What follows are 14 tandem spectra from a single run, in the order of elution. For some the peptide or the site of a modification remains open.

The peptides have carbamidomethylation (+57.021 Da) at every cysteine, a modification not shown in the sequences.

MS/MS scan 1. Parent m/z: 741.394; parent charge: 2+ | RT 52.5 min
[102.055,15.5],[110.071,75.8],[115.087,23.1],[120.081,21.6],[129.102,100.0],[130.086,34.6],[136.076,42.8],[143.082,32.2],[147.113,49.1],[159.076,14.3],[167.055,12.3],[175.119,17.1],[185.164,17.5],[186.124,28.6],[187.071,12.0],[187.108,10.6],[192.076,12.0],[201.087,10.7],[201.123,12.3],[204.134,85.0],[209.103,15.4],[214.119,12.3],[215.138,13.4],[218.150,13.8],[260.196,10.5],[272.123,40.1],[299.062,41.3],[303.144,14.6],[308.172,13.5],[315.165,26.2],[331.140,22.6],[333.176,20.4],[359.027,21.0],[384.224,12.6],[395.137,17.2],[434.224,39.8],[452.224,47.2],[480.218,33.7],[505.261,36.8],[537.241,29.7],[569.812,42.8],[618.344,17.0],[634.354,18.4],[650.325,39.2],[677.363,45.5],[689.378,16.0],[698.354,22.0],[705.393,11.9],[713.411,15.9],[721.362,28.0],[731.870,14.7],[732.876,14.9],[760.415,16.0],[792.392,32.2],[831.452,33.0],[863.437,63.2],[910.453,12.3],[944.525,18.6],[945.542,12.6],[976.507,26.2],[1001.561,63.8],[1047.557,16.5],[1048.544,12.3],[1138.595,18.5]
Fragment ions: {"147.113": "y(1)", "204.134": "y(2)", "333.176": "y(3)", "434.224": "y(4)", "505.261": "y(5)", "618.344": "y(6)", "689.378": "y(7)", "760.415": "y(8)", "831.452": "y(9)", "1001.561": "y(11)", "569.812": "y(12)++", "143.082": "b(2)", "272.123": "b(3)", "480.218": "b(5)", "537.241": "b(6)", "650.325": "b(7)", "721.362": "b(8)", "792.392": "b(9)", "863.437": "b(10)", "1047.557": "b(12)", "129.102": "y(1)-H2O", "130.086": "y(1)-NH3", "186.124": "y(2)-H2O", "187.108": "y(2)-NH3", "315.165": "y(3)-H2O", "115.087": "a(2)", "452.224": "a(5)", "159.076": "internal-EG-CO", "187.071": "internal-EG", "201.087": "internal-AE", "209.103": "internal-AH", "214.119": "internal-AAA", "308.172": "internal-HGL", "102.055": "Imm-E", "110.071": "Imm-H"}
Match: AAEAHGLAAAIATEGK as its M+1 isotope (0.99)
Explained intensity: 68%
Precursor neutral mass: 1480.773 Da (M+1 peak)

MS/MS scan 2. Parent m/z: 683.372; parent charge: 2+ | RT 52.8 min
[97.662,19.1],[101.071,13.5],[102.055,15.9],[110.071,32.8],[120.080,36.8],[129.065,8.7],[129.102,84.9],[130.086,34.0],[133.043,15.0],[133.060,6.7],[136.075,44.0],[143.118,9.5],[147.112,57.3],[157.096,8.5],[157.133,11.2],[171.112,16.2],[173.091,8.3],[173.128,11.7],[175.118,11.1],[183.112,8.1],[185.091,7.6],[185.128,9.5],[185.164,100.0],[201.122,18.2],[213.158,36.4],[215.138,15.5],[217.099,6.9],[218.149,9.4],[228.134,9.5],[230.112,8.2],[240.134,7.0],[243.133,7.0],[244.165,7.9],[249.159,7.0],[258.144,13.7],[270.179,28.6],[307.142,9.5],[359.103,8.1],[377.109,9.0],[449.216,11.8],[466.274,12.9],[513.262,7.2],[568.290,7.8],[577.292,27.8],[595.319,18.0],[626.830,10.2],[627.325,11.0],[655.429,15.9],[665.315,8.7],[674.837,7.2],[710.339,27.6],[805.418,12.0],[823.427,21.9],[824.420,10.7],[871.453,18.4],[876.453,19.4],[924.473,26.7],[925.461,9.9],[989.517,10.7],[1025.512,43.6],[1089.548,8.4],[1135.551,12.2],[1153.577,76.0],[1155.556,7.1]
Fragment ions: {"147.112": "y(1)", "466.274": "y(3)", "595.319": "y(4)", "710.339": "y(5)", "823.427": "y(6)", "924.473": "y(7)", "1025.512": "y(8)", "513.262": "y(8)++", "1153.577": "y(10)", "577.292": "y(10)++", "626.830": "y(11)++", "213.158": "b(2)", "270.179": "b(3)", "129.102": "y(1)-H2O", "130.086": "y(1)-NH3", "805.418": "y(6)-H2O", "1135.551": "y(10)-H2O", "568.290": "y(10)-H2O++", "185.164": "a(2)", "101.071": "internal-GA-CO", "129.065": "internal-GA", "157.096": "internal-VG", "173.091": "internal-AT", "215.138": "internal-TL", "228.134": "internal-VGA", "230.112": "internal-GAT", "102.055": "Imm-E", "136.075": "Imm-Y"}
Match: LVGATTLDEYRK (0.85)
Explained intensity: 64%
Precursor neutral mass: 1364.729 Da

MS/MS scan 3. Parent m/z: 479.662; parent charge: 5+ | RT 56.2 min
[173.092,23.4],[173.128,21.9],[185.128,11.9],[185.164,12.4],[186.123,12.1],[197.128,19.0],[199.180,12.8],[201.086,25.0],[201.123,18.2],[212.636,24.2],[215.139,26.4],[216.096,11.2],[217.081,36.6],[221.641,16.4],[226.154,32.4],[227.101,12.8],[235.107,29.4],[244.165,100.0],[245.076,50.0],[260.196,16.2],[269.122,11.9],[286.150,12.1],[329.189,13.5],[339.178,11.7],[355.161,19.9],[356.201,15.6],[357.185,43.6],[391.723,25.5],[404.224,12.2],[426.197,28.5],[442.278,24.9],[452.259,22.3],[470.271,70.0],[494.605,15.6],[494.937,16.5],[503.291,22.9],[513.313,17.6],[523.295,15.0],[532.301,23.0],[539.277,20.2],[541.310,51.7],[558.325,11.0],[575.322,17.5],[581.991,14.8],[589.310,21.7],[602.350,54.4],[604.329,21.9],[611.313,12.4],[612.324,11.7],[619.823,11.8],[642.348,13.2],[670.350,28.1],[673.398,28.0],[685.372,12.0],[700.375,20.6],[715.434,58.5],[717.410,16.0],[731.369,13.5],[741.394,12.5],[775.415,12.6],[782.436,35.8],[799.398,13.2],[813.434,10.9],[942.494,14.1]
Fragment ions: {"244.165": "y(2)", "782.436": "y(7)", "391.723": "y(7)++", "741.394": "y(13)++", "494.605": "y(13)+++", "532.301": "y(14)+++", "575.322": "y(15)+++", "286.150": "b(2)", "357.185": "b(3)", "470.271": "b(4)", "541.310": "b(5)", "670.350": "b(6)", "799.398": "b(7)", "226.154": "y(2)-H2O", "269.122": "b(2)-NH3", "339.178": "b(3)-H2O", "452.259": "b(4)-H2O", "523.295": "b(5)-H2O", "329.189": "a(3)", "442.278": "a(4)", "513.313": "a(5)", "355.161": "internal-PEQ", "426.197": "internal-PEQA", "539.277": "internal-PEQAI", "494.937": "y(13)+++ 13C"}
Match: ERAIAEEITRQEGKPEQAIPK as its M+1 isotope (0.90)
Explained intensity: 46%
Precursor neutral mass: 2393.274 Da (M+1 peak)

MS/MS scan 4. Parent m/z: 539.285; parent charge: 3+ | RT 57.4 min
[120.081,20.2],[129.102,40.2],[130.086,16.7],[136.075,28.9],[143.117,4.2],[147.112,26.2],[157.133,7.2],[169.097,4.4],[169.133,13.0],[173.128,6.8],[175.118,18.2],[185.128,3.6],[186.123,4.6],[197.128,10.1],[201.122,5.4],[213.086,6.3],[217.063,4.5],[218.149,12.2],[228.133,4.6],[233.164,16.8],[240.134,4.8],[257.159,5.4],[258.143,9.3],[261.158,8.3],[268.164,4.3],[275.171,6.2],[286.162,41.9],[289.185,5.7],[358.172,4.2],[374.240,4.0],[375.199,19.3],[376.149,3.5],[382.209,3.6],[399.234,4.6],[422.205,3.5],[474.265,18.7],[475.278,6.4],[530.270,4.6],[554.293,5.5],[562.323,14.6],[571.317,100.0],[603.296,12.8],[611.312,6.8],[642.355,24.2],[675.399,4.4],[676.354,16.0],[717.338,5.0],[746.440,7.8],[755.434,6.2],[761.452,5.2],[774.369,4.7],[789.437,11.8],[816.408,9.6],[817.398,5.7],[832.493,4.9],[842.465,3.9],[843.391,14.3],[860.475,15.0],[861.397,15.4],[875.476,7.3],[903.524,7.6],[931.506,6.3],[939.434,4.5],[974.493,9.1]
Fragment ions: {"147.112": "y(1)", "275.171": "y(2)", "374.240": "y(3)", "475.278": "y(4)", "562.323": "y(5)", "675.399": "y(6)", "746.440": "y(7)", "875.476": "y(8)", "939.434": "b(8)", "129.102": "y(1)-H2O", "130.086": "y(1)-NH3", "257.159": "y(2)-H2O", "258.143": "y(2)-NH3"}
Match: M(ox)NLNHLEAISTVQK as its M+2 isotope (0.85)
Explained intensity: 21%
Precursor neutral mass: 1614.833 Da (M+2 peak)

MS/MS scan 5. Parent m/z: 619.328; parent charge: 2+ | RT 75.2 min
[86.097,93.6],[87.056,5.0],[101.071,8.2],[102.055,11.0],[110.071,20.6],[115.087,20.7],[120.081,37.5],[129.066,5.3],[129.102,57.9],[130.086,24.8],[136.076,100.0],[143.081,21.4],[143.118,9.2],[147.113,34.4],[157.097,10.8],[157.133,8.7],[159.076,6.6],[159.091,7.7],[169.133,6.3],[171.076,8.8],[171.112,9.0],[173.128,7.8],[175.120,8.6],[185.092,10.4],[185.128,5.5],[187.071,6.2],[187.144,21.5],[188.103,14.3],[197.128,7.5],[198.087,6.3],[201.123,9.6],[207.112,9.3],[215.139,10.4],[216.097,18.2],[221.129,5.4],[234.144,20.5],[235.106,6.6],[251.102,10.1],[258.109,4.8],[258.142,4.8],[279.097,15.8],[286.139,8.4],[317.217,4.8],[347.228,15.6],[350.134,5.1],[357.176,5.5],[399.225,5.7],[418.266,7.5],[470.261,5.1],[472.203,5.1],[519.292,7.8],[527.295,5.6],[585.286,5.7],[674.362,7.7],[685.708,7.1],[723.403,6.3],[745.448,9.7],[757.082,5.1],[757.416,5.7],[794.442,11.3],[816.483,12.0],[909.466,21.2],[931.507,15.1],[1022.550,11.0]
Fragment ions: {"147.113": "y(1)", "234.144": "y(2)", "347.228": "y(3)", "745.448": "y(7)", "816.483": "y(8)", "931.507": "y(9)", "143.081": "b(2)", "129.102": "y(1)-H2O", "130.086": "y(1)-NH3", "115.087": "a(2)", "101.071": "internal-AG-CO", "129.066": "internal-AG", "159.076": "internal-DA-CO", "173.128": "internal-IS-CO", "187.071": "internal-DA", "201.123": "internal-IS", "207.112": "internal-AY-CO", "235.106": "internal-AY", "251.102": "internal-YD-CO", "279.097": "internal-YD", "286.139": "internal-GDL", "350.134": "internal-AYD", "357.176": "internal-AGDL", "399.225": "internal-GDLI", "86.097": "Imm-L/I", "136.076": "Imm-Y"}
Match: AAYDAGDLIISK as its M+1 isotope (0.99)
Explained intensity: 59%
Precursor neutral mass: 1236.641 Da (M+1 peak)

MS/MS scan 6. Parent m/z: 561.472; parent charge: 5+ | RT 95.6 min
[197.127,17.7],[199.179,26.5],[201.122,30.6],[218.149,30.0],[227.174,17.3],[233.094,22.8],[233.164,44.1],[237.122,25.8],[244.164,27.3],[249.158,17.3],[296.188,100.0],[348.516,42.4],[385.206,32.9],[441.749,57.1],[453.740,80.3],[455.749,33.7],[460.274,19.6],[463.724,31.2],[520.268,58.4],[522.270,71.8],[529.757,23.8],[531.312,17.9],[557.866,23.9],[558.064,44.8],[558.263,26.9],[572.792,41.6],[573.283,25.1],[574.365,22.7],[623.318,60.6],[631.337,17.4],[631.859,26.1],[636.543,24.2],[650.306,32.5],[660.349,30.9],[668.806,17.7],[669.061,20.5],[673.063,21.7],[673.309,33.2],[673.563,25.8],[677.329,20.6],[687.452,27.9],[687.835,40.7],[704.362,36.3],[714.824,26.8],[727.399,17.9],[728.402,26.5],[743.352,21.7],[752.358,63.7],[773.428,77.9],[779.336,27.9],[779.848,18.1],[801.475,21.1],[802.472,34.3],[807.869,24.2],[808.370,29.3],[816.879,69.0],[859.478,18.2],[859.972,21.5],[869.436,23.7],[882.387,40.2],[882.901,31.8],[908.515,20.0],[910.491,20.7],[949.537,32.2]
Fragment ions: {"296.188": "y(4)++", "453.740": "y(7)++", "522.270": "y(8)++", "348.516": "y(8)+++", "572.792": "y(9)++", "623.318": "y(10)++", "687.835": "y(11)++", "752.358": "y(12)++", "816.879": "y(13)++", "882.387": "y(14)++", "773.428": "b(6)", "910.491": "b(7)", "455.749": "b(7)++", "520.268": "b(8)++", "650.306": "b(10)++", "714.824": "b(11)++", "779.336": "b(12)++", "743.352": "y(12)-H2O++", "807.869": "y(13)-H2O++", "808.370": "y(13)-NH3++", "233.164": "a(2)", "557.866": "precursor-NH3^5", "558.064": "precursor-NH3^5 13C", "558.263": "precursor-NH3^5 13C2"}
Match: LFERLNHEMEEETTHAEDFIRR as its M+1 isotope (0.99)
Explained intensity: 52%
Precursor neutral mass: 2802.324 Da (M+1 peak)

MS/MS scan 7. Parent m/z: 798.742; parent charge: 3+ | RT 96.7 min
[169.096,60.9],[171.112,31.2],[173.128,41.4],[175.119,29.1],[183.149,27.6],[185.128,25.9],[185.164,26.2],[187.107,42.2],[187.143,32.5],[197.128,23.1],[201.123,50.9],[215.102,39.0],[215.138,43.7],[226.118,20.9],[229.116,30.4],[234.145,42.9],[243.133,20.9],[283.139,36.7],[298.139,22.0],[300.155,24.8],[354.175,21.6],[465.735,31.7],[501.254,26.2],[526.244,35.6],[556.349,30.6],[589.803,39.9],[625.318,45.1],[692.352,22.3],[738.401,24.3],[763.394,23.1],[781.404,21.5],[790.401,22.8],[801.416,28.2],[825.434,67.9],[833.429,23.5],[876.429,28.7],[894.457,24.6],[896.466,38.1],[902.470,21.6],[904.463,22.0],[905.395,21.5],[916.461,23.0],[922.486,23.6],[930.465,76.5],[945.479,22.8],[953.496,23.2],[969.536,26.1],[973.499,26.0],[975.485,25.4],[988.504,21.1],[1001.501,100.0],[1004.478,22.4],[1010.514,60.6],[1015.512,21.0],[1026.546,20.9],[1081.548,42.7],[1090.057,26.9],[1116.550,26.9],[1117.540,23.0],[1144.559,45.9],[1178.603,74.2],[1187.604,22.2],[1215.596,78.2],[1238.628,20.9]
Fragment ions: {"234.145": "y(2)", "526.244": "y(4)", "625.318": "y(5)", "738.401": "y(6)", "825.434": "y(7)", "896.466": "y(8)", "1010.514": "y(9)", "1081.548": "y(10)", "1178.603": "y(11)", "589.803": "y(11)++", "1090.057": "y(20)++", "215.102": "b(2)", "1015.512": "b(9)", "1144.559": "b(10)", "1215.596": "b(11)", "692.352": "b(13)++", "876.429": "b(17)-NH3++", "187.107": "a(2)", "1187.604": "a(11)", "283.139": "internal-PAN", "298.139": "internal-Q(deam)AP", "354.175": "internal-APAN"}
Match: VDPLARFSEQ(deam)APANASIVYESK as its M+1 isotope (0.90)
Explained intensity: 41%
Precursor neutral mass: 2393.204 Da (M+1 peak)

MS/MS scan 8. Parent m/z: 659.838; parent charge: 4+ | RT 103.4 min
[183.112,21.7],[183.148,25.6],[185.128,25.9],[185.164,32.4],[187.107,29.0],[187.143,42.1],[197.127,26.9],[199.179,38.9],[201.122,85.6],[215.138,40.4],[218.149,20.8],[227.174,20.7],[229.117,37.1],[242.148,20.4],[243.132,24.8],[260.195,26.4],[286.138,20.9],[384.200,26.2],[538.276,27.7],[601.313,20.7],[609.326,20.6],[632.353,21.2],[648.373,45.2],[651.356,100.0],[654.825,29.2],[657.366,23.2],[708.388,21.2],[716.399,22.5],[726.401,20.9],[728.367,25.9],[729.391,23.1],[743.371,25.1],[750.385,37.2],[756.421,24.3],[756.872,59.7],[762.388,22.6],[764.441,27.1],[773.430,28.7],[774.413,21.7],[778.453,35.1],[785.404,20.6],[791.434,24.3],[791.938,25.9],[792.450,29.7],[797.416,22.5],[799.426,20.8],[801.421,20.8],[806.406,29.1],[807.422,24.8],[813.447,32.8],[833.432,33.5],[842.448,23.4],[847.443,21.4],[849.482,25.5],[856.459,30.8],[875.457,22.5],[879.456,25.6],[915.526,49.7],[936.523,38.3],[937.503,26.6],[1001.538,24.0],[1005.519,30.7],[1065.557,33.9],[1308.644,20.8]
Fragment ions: {"778.453": "y(7)", "849.482": "y(8)", "936.523": "y(9)", "1065.557": "y(10)", "1308.644": "y(13)", "654.825": "y(13)++", "728.367": "y(14)++", "756.872": "y(15)++", "806.406": "y(16)++", "384.200": "b(3)", "538.276": "b(5)", "651.356": "b(6)", "764.441": "b(7)", "879.456": "b(8)", "1005.519": "b(10)-H2O", "286.138": "internal-IDG"}
Match: HFVPGLIDGSVGFGGEESAGASFLRK as its M+2 isotope (0.99)
Explained intensity: 29%
Precursor neutral mass: 2635.323 Da (M+2 peak)

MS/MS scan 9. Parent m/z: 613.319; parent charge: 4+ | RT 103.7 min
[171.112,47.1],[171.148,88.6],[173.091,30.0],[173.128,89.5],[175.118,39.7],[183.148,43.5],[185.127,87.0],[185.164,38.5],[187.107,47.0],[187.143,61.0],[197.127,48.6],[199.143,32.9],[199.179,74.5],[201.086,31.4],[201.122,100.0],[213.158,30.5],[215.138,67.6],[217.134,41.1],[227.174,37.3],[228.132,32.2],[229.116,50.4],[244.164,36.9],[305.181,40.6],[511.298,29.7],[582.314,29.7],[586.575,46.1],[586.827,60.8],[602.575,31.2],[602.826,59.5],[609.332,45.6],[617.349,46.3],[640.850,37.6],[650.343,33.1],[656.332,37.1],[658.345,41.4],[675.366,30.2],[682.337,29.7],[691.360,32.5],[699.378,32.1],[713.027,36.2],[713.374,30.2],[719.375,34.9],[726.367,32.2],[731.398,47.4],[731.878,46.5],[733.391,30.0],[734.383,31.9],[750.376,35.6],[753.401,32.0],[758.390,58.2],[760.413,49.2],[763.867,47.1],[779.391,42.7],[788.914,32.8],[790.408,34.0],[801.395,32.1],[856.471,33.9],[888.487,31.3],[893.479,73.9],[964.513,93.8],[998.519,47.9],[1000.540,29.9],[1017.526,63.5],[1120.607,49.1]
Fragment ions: {"305.181": "y(3)", "893.479": "y(8)", "964.513": "y(9)", "1120.607": "y(11)", "617.349": "y(12)++", "731.398": "y(14)++", "856.471": "y(16)++", "609.332": "y(17)+++", "658.345": "y(18)+++", "779.391": "y(21)+++", "185.127": "b(2)", "228.132": "internal-GVA"}
Match: IAEYM(ox)NHLIDIGVAGFRLDASK as its M+1 isotope (0.50) or IAEYM(ox)NHLIDIGVAGFRIDASK as its M+1 isotope (0.50)
The I/L forms fit the peaks equally well.
Precursor neutral mass: 2449.247 Da (M+1 peak)

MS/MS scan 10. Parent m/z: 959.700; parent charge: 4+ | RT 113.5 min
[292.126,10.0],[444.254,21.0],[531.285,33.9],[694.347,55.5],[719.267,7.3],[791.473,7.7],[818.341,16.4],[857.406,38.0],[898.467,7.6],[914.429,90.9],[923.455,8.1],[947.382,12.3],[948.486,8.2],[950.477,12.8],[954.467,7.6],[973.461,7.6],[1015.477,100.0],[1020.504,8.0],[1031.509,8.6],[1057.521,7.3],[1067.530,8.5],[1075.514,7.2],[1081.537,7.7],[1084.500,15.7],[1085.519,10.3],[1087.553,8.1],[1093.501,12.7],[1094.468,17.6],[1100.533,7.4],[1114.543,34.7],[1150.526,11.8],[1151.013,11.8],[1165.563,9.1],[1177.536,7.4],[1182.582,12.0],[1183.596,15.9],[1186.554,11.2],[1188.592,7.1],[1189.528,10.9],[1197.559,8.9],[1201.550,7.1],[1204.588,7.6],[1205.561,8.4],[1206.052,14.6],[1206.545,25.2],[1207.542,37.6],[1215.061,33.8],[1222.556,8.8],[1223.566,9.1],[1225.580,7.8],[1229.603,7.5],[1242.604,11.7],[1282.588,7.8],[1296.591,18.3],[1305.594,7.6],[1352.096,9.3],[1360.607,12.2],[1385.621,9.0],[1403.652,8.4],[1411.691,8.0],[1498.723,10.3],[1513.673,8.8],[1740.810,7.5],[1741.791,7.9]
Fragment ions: {"444.254": "y(4)", "531.285": "y(5)", "694.347": "y(6)", "857.406": "y(7)", "914.429": "y(8)", "1015.477": "y(9)", "1114.543": "y(10)", "1242.604": "y(11)", "719.267": "b(6)", "818.341": "b(7)", "947.382": "b(8)", "1094.468": "b(9)", "1207.542": "b(10)", "1403.652": "b(12)", "1740.810": "b(15)", "1093.501": "b(20)++", "1186.554": "b(21)++", "1215.061": "b(22)++", "1296.591": "b(23)++", "1360.607": "b(24)++", "1225.580": "y(11)-NH3", "1305.594": "y(24)-NH3++", "1189.528": "b(10)-H2O", "1385.621": "b(12)-H2O", "1084.500": "b(20)-H2O++", "1177.536": "b(21)-H2O++", "1206.052": "b(22)-H2O++", "1352.096": "b(24)-NH3++", "292.126": "internal-YQ", "1206.545": "b(22)-H2O++ 13C"}
Match: EMGYTHVEFLPVAEHPFGGSWGYQVTGYYSPTAR as its M+2 isotope (0.99)
Explained intensity: 70%
Precursor neutral mass: 3834.771 Da (M+2 peak)

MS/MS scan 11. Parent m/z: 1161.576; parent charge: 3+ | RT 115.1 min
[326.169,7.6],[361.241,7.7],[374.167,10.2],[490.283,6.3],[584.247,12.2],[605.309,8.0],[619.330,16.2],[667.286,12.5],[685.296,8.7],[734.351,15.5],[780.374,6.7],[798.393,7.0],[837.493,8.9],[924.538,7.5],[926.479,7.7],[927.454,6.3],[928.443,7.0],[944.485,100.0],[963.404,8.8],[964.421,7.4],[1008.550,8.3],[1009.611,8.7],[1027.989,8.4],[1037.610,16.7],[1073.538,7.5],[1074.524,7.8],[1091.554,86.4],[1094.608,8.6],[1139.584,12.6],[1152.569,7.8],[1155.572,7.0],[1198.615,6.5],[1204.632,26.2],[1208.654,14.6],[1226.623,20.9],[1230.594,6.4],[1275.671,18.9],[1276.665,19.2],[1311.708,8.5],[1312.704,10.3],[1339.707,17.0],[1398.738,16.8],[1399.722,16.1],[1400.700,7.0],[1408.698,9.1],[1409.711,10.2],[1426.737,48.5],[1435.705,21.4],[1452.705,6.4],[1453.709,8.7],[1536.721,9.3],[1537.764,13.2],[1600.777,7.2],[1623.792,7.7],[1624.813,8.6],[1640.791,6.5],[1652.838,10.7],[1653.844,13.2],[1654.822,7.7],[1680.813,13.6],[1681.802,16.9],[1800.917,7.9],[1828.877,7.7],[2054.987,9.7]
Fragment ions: {"361.241": "y(3)", "490.283": "y(4)", "619.330": "y(5)", "734.351": "y(6)", "944.485": "y(8)", "1091.554": "y(9)", "1204.632": "y(10)", "1275.671": "y(11)", "1435.705": "y(12)", "1536.721": "y(13)", "1623.792": "y(14)", "1680.813": "y(15)", "924.538": "b(9)", "1037.610": "b(10)", "1094.608": "b(11)", "1208.654": "b(12)", "1339.707": "b(13)", "1426.737": "b(14)", "1652.838": "b(16)", "926.479": "y(8)-H2O", "927.454": "y(8)-NH3", "1073.538": "y(9)-H2O", "1074.524": "y(9)-NH3", "1409.711": "b(14)-NH3", "1009.611": "a(10)", "1311.708": "a(13)", "1398.738": "a(14)", "326.169": "internal-PID", "374.167": "internal-PEF", "685.296": "internal-PIDEET", "1276.665": "y(11) 13C", "1312.704": "a(13) 13C", "1653.844": "b(16) 13C"}
Match: SIPLANRATIGNMSPEFGSTCAIFPIDEETIK as its M+3 isotope (0.99)
Explained intensity: 67%
Precursor neutral mass: 3481.706 Da (M+3 peak)

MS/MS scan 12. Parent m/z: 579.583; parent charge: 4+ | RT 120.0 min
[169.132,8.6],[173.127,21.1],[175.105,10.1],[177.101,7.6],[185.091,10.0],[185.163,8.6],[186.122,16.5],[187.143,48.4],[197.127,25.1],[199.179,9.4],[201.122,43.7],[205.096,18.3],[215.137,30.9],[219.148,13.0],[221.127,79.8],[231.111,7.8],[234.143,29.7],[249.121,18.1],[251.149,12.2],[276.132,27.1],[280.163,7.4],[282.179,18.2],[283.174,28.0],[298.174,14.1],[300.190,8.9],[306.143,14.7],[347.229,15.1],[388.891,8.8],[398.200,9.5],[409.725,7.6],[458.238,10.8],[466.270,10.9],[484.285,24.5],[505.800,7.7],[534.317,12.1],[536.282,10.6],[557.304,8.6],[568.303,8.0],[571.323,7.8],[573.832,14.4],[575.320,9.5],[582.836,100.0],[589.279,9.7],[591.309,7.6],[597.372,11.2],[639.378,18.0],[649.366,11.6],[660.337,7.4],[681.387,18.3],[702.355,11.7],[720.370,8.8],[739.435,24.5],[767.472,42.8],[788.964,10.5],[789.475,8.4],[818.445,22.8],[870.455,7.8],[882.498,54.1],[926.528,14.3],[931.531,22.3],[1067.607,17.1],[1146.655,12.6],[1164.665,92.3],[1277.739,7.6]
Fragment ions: {"234.143": "y(2)", "347.229": "y(3)", "484.285": "y(4)", "597.372": "y(5)", "767.472": "y(7)", "882.498": "y(8)", "505.800": "y(9)++", "1067.607": "y(10)", "1164.665": "y(11)", "582.836": "y(11)++", "388.891": "y(11)+++", "1277.739": "y(12)", "639.378": "y(12)++", "739.435": "y(14)++", "788.964": "y(15)++", "926.528": "y(18)++", "215.137": "b(2)", "591.309": "b(6)", "466.270": "y(4)-H2O", "1146.655": "y(11)-H2O", "573.832": "y(11)-H2O++", "197.127": "b(2)-H2O", "298.174": "b(3)-H2O", "720.370": "b(7)-H2O", "187.143": "a(2)", "173.127": "internal-SL-CO", "177.101": "internal-FG-CO", "186.122": "internal-GK", "201.122": "internal-SL", "205.096": "internal-FG", "221.127": "internal-TF-CO", "231.111": "internal-TF-H2O", "249.121": "internal-TF", "251.149": "internal-LH", "276.132": "internal-FGA", "282.179": "internal-VSL-H2O", "283.174": "internal-PGK", "300.190": "internal-VSL", "306.143": "internal-TFG", "398.200": "internal-PGKD", "568.303": "internal-PGKDGL"}
Match: ITTFGAFVSLLPGKDGLLHISK as its M+1 isotope (0.99)
Explained intensity: 80%
Precursor neutral mass: 2314.303 Da (M+1 peak)

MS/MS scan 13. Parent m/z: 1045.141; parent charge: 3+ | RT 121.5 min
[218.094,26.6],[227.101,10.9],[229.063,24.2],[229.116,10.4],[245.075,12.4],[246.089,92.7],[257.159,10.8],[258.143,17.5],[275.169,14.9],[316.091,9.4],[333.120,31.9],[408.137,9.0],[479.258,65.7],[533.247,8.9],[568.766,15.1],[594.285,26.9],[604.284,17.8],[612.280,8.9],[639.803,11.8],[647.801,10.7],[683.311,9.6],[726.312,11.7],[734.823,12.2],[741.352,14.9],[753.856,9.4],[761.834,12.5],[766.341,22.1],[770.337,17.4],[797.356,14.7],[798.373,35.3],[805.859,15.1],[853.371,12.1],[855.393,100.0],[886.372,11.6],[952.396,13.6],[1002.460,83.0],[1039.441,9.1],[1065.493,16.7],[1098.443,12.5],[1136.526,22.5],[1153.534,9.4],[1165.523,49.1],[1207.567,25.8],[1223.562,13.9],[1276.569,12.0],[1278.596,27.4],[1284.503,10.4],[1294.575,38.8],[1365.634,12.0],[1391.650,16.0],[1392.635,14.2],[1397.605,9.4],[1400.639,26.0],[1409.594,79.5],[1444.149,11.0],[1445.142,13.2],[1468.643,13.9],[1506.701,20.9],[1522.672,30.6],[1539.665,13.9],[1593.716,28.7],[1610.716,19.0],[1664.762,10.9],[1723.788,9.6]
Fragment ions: {"275.169": "y(2)", "479.258": "y(4)", "594.285": "y(5)", "741.352": "y(6)", "798.373": "y(7)", "855.393": "y(8)", "1002.460": "y(9)", "1165.523": "y(10)", "1294.575": "y(11)", "1409.594": "y(12)", "1522.672": "y(13)", "761.834": "y(13)++", "1593.716": "y(14)", "797.356": "y(14)++", "1664.762": "y(15)", "1400.639": "y(27)++", "1444.149": "y(28)++", "246.089": "b(2)", "333.120": "b(3)", "886.372": "b(9)", "1098.443": "b(11)", "1284.503": "b(13)", "1397.605": "b(14)", "1468.643": "b(15)", "734.823": "b(15)++", "1539.665": "b(16)", "770.337": "b(16)++", "1610.716": "b(17)", "805.859": "b(17)++", "1723.788": "b(18)", "257.159": "y(2)-H2O", "258.143": "y(2)-NH3", "1276.569": "y(11)-H2O", "1278.596": "y(25)-H2O++", "1391.650": "y(27)-H2O++", "229.063": "b(2)-NH3", "316.091": "b(3)-NH3", "726.312": "b(15)-NH3++", "218.094": "a(2)", "227.101": "internal-PE", "229.116": "internal-ID", "245.075": "internal-DE", "408.137": "internal-DEY"}
Match: NMSPEGGGRPDGELAAAIDEYFGGFDGFQK as its M+1 isotope (0.99)
Explained intensity: 79%
Precursor neutral mass: 3132.401 Da (M+1 peak)

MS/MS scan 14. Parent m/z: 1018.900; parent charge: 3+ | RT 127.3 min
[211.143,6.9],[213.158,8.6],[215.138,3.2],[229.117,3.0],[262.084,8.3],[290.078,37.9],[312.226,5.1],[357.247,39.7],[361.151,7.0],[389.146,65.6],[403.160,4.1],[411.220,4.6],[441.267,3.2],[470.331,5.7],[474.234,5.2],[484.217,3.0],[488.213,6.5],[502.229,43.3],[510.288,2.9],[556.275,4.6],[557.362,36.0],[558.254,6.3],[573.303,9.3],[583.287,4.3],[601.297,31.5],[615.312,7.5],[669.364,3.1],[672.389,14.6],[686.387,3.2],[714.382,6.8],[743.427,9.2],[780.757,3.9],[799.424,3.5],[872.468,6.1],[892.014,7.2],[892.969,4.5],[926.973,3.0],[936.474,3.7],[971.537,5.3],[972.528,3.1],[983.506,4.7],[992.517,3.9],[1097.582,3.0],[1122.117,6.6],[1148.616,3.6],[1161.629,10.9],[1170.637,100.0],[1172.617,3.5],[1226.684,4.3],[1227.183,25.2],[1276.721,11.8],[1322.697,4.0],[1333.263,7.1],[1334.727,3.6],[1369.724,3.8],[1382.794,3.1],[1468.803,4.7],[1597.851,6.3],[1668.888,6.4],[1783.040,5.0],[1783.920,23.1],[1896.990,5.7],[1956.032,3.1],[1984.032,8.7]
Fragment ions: no ion series assigned
Match: not identified
Precursor neutral mass: 3053.678 Da

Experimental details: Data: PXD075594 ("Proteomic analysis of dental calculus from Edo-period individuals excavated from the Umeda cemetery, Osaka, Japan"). Recorded for this sample: organism: Homo sapiens; material: dental calculus (archaeological). Digest: trypsin. The mass spectrometer used was Q Exactive Plus, with HCD as the fragmentation method.